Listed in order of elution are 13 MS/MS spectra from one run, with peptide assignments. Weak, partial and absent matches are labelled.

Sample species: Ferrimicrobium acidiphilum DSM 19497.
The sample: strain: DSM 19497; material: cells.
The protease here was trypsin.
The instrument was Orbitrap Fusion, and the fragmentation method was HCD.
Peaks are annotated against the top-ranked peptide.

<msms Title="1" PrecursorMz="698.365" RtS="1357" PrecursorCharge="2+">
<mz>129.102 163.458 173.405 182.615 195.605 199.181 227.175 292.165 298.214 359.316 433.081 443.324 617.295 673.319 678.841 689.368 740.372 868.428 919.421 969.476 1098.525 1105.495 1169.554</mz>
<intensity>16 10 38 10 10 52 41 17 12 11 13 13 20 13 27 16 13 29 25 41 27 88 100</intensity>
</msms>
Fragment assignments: 740.372 y8, 868.428 y10 +GA, 969.476 y11 +T, 1098.525 y12 +E, 1169.554 y13 +A, 227.175 b2 +LI, 298.214 b3 +A, 199.181 a2, 689.368 precursor-18^2
Likeliest peptide: LIAETGAGQHGVATA
Conf.: good
Calculated mass: 1394.7154 Da | Taxon: Ferrimicrobium acidiphilum | Neutral mass: 1394.715 Da | Stretches of unproven order: G6-A7, G8-A15

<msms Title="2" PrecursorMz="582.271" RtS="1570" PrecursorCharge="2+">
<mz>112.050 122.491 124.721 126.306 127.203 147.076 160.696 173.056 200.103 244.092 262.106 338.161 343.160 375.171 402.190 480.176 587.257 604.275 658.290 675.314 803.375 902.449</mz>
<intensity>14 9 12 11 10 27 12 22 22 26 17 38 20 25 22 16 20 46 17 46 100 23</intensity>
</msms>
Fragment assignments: 147.076 y2 +GA, 262.106 y3 +D, 375.171 b3 +NM[+15.9949]I, 604.275 b6 +TGA, 675.314 b7 +A, 803.375 b8 +Q, 902.449 b9 +V, 244.092 y3-18, 343.160 y4-18, 587.257 b6-17, 658.290 b7-17, 173.056 int DG, 200.103 int AQ
Likeliest peptide: NM[+15.9949]ITGAAQVDGA
Conf.: firm
Calculated mass: 1162.5288 Da | Taxon: Ferrimicrobium acidiphilum | Neutral mass: 1162.527 Da | Stretches of unproven order: N1-I3, T4-A6, G11-A12

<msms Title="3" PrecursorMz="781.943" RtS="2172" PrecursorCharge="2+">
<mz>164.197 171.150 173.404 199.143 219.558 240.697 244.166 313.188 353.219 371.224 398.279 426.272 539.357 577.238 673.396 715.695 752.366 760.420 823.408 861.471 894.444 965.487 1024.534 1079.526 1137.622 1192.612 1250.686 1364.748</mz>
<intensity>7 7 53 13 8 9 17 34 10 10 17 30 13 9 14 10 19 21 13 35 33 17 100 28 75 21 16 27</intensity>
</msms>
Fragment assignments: 244.166 y2 +PK, 673.396 y7, 760.420 y8 +S, 861.471 y9 +T, 1024.534 y10 +Y, 1137.622 y11 +I, 1364.748 y13 +NI, 199.143 b2 +VV, 313.188 b3 +N, 426.272 b4 +I, 539.357 b5 +I, 171.150 a2, 398.279 a4
Likeliest peptide: VVNIIYTSGTTGLPK
Conf.: firm
Calculated mass: 1561.8716 Da | Taxon: Ferrimicrobium acidiphilum | Neutral mass: 1561.871 Da | Stretches of unproven order: G9-L13, P14-K15

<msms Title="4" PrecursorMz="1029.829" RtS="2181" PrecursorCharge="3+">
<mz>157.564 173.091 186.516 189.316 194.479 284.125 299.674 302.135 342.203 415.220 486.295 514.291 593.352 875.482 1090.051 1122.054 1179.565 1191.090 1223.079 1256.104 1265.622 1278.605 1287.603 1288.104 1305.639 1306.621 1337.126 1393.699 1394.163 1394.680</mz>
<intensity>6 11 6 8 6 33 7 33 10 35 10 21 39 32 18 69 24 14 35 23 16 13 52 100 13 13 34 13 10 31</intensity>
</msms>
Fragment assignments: 593.352 y5, 875.482 y8 +PAN, 1265.622 y11 +FEN, 1394.680 y12 +Q[+0.9840], 1122.054 y19^2, 1179.565 y20^2 +D, 1223.079 y21^2 +S, 1287.603 y22^2 +E, 1337.126 y23^2 +V, 1393.699 y24^2 +L, 173.091 b2 +AT, 302.135 b3 +E, 415.220 b4 +L, 514.291 b5 +V, 1305.639 b12, 1090.051 y19-64^2, 1278.605 y22-18^2, 284.125 b3-18, 486.295 a5, 342.203 int ELV, 1288.104 y22^2 iso1
Likeliest peptide: ATELVESDPTYVM[+15.9949]LQQ[+0.9840]FENPANPAIHR
Conf.: tentative
Lower-ranked matches: ATELVESDPTYVM[+15.9949]LQ[+0.9840]QFENPANPAIHR [speculative]; ATELVESDPTYVM[+15.9949]LQQFEN[+0.9840]PANPAIHR [speculative]
Same sequence; the site is what is uncertain.
Taxon: Ferrimicrobium acidiphilum | Neutral mass: 3086.465 Da

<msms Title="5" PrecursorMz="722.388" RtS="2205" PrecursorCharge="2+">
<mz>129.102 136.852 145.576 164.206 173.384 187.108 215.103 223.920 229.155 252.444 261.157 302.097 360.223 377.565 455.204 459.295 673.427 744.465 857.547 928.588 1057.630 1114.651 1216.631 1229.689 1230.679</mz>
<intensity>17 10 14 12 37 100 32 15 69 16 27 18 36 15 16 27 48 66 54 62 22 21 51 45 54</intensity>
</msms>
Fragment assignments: 261.157 y2 +NK, 360.223 y3 +V, 459.295 y4 +V, 673.427 y6 +TL, 744.465 y7 +A, 857.547 y8 +L, 928.588 y9 +A, 1057.630 y10 +E, 1114.651 y11 +G, 1229.689 y12 +D, 215.103 b2 +DV, 129.102 y1-18, 187.108 a2, 302.097 int DGE
Likeliest peptide: DVDGEALATLVVNK
Conf.: firm
Calculated mass: 1442.7617 Da | Taxon: Ferrimicrobium acidiphilum | Neutral mass: 1442.761 Da | Stretches of unproven order: D1-V2, T9-L10, N13-K14

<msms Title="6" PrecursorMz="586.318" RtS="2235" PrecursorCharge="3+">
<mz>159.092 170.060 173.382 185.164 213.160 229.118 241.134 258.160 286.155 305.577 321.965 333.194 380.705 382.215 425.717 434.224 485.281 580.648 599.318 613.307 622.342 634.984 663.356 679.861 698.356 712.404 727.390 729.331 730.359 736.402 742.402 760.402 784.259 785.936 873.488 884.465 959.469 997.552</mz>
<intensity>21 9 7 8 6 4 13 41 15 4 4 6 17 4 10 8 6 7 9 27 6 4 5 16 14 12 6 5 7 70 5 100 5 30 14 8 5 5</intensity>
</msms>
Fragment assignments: 333.194 y2 +WK, 663.356 y6, 760.402 y7 +P, 380.705 y7^2, 873.488 y8 +L, 622.342 y11^2 +QNK, 679.861 y12^2 +N[+0.9840], 736.402 y13^2 +I, 785.936 y14^2 +V, 286.155 b2 +WV, 884.465 b7, 997.552 b8 +L, 727.390 y13-18^2, 434.224 b7-17^2, 258.160 a2, 580.648 precursor-17^3, 185.164 int VI-28, 213.160 int VI, 229.118 int IN[+0.9840], 159.092 imm W
Likeliest peptide: WVIN[+0.9840]QNKLPGTTAWK
Conf.: tentative
Lower-ranked matches: WVINQ[+0.9840]NKLPGTTAWK [speculative]; WVINQN[+0.9840]KLPGTTAWK [speculative]
Same sequence; the site is what is uncertain.
Taxon: Ferrimicrobium acidiphilum | Neutral mass: 1755.932 Da

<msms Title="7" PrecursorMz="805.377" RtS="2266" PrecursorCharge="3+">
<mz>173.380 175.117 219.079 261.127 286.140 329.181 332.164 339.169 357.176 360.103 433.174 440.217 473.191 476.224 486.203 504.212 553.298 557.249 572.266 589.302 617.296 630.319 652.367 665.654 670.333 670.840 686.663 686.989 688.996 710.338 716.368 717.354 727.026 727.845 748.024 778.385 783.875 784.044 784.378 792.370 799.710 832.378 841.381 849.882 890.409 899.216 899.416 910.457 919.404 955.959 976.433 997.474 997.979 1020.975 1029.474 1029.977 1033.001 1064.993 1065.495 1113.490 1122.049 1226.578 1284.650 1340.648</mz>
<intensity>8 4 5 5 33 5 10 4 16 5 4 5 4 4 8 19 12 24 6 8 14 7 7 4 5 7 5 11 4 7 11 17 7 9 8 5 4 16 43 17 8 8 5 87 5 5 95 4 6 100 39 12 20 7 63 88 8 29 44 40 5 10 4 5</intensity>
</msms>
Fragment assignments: 175.117 y1 +R, 630.319 y6, 717.354 y7 +S, 832.378 y8 +D, 919.404 y9 +S, 976.433 y10 +G, 1113.490 y11 +H, 557.249 y11^2, 1226.578 y12 +I, 670.333 y13^2 +L, 727.845 y14^2 +N[+0.9840], 792.370 y15^2 +E, 849.882 y16^2 +D, 899.416 y17^2 +V, 955.959 y18^2 +L, 1029.474 y19^2 +M[+15.9949], 1064.993 y20^2 +A, 748.024 y21^3 +L, 286.140 b3 +GDL, 357.176 b4 +A, 504.212 b5 +M[+15.9949], 617.296 b6 +L, 716.368 b7 +V, 890.409 y17-18^2, 997.474 y19-64^2, 1033.001 y20-64^2, 339.169 b4-18, 440.217 b5-64, 486.203 b5-18, 553.298 b6-64, 652.367 b7-64, 329.181 a4, 589.302 a6, 784.044 precursor-64^3, 219.079 int AM[+15.9949], 261.127 int M[+15.9949]L, 332.164 int LAM[+15.9949], 360.103 int DEN[+0.9840], 473.191 int DEN[+0.9840]L, 670.840 y13^2 iso1, 784.378 precursor-64^3 iso1, 997.979 y19-64^2 iso1, 1029.977 y19^2 iso1, 1065.495 y20^2 iso1
Likeliest peptide: GDLAM[+15.9949]LVDEN[+0.9840]LIHGSDSPASAER
Conf.: firm
Calculated mass: 2413.1067 Da | Taxon: Ferrimicrobium acidiphilum | Neutral mass: 2413.109 Da | Stretches of unproven order: G1-D2, P18-E22

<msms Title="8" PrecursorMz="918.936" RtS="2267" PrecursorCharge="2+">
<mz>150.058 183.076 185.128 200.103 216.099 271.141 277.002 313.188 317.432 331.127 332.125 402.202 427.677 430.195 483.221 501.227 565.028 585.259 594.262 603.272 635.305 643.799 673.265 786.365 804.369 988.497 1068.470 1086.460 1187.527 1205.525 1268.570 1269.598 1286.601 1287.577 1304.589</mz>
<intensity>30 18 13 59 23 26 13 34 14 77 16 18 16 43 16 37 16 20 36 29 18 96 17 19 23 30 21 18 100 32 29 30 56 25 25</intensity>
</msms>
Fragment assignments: 150.058 y1 +M, 216.099 b2 +TN, 331.127 b3 +D, 430.195 b4 +V, 501.227 b5 +A, 1205.525 b13, 1304.589 b14 +V, 332.125 y3-17, 988.497 y10-18, 483.221 b5-18, 1086.460 b12-18, 1187.527 b13-18, 1286.601 b14-18, 1287.577 b14-17, 402.202 a4, 185.128 int LA, 200.103 int AQ, 271.141 int AQA, 313.188 int LAQ
Likeliest peptide: TNDVAGDGTTTATVLAQAM
Conf.: good
Calculated mass: 1835.8571 Da | Taxon: Ferrimicrobium acidiphilum | Neutral mass: 1835.857 Da | Stretches of unproven order: T1-N2, G6-T13, L15-A18

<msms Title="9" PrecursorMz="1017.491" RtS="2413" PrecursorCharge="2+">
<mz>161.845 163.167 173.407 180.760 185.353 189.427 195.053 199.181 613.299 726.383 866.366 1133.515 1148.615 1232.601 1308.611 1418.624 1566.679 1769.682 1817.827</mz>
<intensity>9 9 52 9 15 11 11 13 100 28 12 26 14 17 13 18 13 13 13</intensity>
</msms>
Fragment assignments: 613.299 y5, 726.383 y6 +I, 1133.515 y9 +DEY, 1232.601 y10 +V, 1308.611 b11, 199.181 a2
Likeliest peptide: IIELM[+15.9949]DAVDEYIPEPDR
Conf.: good
Calculated mass: 2032.9663 Da | Taxon: Ferrimicrobium acidiphilum | Neutral mass: 2032.967 Da | Stretches of unproven order: I1-A7, D9-Y11, P13-R17

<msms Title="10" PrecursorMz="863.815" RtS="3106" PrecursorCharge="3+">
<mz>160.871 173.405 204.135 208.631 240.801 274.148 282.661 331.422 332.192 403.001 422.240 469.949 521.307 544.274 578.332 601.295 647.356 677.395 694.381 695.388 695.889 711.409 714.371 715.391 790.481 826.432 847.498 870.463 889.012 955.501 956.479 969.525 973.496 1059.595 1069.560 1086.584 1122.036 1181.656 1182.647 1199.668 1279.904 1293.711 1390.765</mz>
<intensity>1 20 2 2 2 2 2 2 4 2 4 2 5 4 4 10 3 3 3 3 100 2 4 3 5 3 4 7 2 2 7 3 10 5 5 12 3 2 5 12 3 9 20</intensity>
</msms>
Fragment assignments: 204.135 y2 +GK, 332.192 y4 +GA, 544.274 y6 +PN[+0.9840], 601.295 y7 +G, 714.371 y8 +I, 870.463 y10 +GV, 969.525 y11 +V, 1293.711 y15, 647.356 y15^2, 1390.765 y16 +P, 695.889 y16^2, 711.409 b6, 826.432 b7 +D, 973.496 b8 +F, 1086.584 b9 +L, 1199.668 b10 +L, 694.381 b6-17, 955.501 b8-18, 956.479 b8-17, 1069.560 b9-17, 1181.656 b10-18, 1182.647 b10-17, 422.240 int PPGGI, 521.307 int PPGGIV
Likeliest peptide: QLIENLDFLLPPGGIVGVIGPN[+0.9840]GAGK
Conf.: good
Calculated mass: 2588.4214 Da | Taxon: Ferrimicrobium acidiphilum | Neutral mass: 2588.423 Da | Stretches of unproven order: Q1-L6, P12-I15, G17-V18, P21-N22, G23-A24, G25-K26

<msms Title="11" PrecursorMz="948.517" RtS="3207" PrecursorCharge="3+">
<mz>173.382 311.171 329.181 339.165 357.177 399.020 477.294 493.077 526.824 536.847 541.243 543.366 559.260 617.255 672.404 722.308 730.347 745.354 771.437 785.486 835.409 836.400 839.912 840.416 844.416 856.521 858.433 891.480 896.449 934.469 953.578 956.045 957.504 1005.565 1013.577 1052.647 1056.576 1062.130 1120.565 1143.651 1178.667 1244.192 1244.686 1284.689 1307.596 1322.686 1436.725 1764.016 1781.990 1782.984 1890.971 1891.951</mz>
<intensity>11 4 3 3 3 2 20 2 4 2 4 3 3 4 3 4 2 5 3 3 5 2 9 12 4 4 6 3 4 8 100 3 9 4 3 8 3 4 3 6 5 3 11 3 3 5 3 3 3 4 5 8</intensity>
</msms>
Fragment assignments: 543.366 y5, 672.404 y6 +E, 785.486 y7 +I, 856.521 y8 +A, 953.578 y9 +P, 477.294 y9^2, 1052.647 y10 +V, 526.824 y10^2, 1781.990 y17, 891.480 y17^2, 1178.667 y22^2, 1244.192 y23^2 +M, 357.177 b4, 559.260 b6 +MA, 722.308 b7 +Y, 835.409 b8 +L, 934.469 b9 +V, 839.912 b16^2, 896.449 b17^2 +L, 1890.971 b18 +V, 339.165 b4-18, 541.243 b6-18, 329.181 a4, 617.255 int PFQ[+0.9840]AGD, 840.416 b16^2 iso1, 1782.984 y17 iso1
Likeliest peptide: EAGVMAYLVKPFQ[+0.9840]AGDLVPAIELALAR
Conf.: good
Calculated mass: 2842.5303 Da | Taxon: Ferrimicrobium acidiphilum | Neutral mass: 2842.529 Da | Stretches of unproven order: E1-V4, P11-D16, L23-R27

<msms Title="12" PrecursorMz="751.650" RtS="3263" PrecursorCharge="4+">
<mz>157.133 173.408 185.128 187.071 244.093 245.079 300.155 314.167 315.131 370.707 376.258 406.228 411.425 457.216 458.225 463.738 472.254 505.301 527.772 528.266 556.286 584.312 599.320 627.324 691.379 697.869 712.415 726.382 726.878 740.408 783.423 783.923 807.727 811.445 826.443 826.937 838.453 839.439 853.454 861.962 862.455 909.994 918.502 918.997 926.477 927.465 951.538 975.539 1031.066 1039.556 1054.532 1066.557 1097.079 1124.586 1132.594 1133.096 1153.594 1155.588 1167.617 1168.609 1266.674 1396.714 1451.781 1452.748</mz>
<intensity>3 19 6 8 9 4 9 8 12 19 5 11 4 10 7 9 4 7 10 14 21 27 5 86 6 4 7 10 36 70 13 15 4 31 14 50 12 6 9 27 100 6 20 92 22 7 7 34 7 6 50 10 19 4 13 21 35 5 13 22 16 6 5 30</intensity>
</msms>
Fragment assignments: 376.258 y3 +TKK, 505.301 y4 +E, 691.379 y5 +W, 838.453 y6 +F, 951.538 y7 +I, 1066.557 y8 +D, 1153.594 y9 +S, 1266.674 y10 +I, 1452.748 y12 +GQ[+0.9840], 726.878 y12^2, 783.423 y13^2 +I, 826.937 y14^2 +S, 862.455 y15^2 +A, 918.997 y16^2 +L, 975.539 y17^2 +L, 1039.556 y18^2 +Q, 1097.079 y19^2 +D, 1132.594 y20^2 +A, 457.216 b4, 556.286 b5 +V, 627.324 b6 +A, 314.167 b6^2, 740.408 b7 +I, 370.707 b7^2, 811.445 b8 +A, 406.228 b8^2, 926.477 b9 +D, 463.738 b9^2, 1054.532 b10 +Q, 527.772 b10^2, 1167.617 b11 +L, 584.312 b11^2, 853.454 y15-18^2, 909.994 y16-18^2, 1031.066 y18-17^2, 712.415 a7, 157.133 int AI-28, 185.128 int AI, 187.071 int AD, 244.093 int DQ, 300.155 int IAD, 315.131 int ADQ, 783.923 y13^2 iso1, 1133.096 y20^2 iso1
Likeliest peptide: RANDVAIADQLLASIGQ[+0.9840]ISDIFWETKK
Conf.: good
Calculated mass: 3002.5713 Da | Taxon: Ferrimicrobium acidiphilum | Neutral mass: 3002.571 Da | Stretches of unproven order: R1-D4, G16-Q17, T25-K27

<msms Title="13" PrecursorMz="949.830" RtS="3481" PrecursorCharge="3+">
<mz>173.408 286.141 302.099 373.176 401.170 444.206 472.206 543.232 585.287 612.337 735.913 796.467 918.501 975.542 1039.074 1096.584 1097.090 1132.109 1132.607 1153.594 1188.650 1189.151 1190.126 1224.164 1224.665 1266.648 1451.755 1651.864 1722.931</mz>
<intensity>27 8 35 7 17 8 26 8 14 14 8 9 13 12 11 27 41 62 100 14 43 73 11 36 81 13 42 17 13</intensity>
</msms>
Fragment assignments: 1153.594 y9, 1451.755 y12 +GQI, 1651.864 y14 +SI, 1722.931 y15 +A, 918.501 y16^2 +L, 1039.074 y18^2 +QL, 1096.584 y19^2 +D, 1132.109 y20^2 +A, 1188.650 y21^2 +I, 1224.164 y22^2 +A, 302.099 b3 +AN[+0.9840]D, 401.170 b4 +V, 472.206 b5 +A, 585.287 b6 +I, 373.176 a4, 286.141 int DVA, 1097.090 y19^2 iso1, 1132.607 y20^2 iso1, 1189.151 y21^2 iso1, 1224.665 y22^2 iso1
Likeliest peptide: AN[+0.9840]DVAIADQLLASIGQISDIFWETKK
Conf.: good
Calculated mass: 2846.4702 Da | Taxon: Ferrimicrobium acidiphilum | Neutral mass: 2846.468 Da | Stretches of unproven order: A1-D3, Q9-L10, S13-I14, G15-I17, S18-K26